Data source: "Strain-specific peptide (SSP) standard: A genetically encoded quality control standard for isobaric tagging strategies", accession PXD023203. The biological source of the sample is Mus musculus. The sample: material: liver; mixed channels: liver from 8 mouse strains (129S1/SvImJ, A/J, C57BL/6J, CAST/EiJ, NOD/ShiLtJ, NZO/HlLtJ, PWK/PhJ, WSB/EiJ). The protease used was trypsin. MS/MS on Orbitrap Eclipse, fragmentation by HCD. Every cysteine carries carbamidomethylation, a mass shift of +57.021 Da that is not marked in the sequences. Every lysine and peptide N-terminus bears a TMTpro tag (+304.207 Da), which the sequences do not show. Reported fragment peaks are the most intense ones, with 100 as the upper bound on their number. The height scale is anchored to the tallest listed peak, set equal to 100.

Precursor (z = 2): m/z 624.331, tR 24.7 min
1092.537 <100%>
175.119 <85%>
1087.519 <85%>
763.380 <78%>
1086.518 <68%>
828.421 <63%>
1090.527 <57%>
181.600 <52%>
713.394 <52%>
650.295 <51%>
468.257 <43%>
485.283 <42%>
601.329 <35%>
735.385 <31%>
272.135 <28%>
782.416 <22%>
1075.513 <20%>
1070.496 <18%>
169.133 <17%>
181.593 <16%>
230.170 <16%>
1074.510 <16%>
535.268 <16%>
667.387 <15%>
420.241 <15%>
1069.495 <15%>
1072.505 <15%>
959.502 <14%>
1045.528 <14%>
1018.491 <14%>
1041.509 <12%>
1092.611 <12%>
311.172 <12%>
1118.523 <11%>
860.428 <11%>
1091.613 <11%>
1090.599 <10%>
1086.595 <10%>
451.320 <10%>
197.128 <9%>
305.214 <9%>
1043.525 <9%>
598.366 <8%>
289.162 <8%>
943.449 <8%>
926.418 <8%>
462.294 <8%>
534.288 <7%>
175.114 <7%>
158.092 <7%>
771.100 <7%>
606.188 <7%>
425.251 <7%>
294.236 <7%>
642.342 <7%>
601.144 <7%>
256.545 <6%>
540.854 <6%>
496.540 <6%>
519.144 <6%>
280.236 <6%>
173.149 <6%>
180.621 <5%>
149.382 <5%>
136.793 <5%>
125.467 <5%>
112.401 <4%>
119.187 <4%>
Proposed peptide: DDS(+27.99)IPVNR
Est. probability: 0.90
Calculated mass: 1246.6478 Da
Backbone bonds with an ion: 7 of 7
From protein: Electron transfer flavoprotein-ubiquinone oxidoreductase, mitochondrial (Etfdh, Q921G7)
Location: 540-547
Organism: Mus musculus
Precursor neutral mass: 1246.647 Da
Explained peaks: 158.092 y1-NH3; 175.119 y1; 272.135 y2-NH3; 289.162 y2; 305.214 whole tag; 311.172 internal PVN; 420.241 b1; 468.257 y4-NH3; 485.283 y4; 535.268 b2; 598.366 y5; 650.295 b3; 713.394 y6; 735.385 a4; 763.380 b4; 828.421 y7; 860.428 b5; 959.502 b6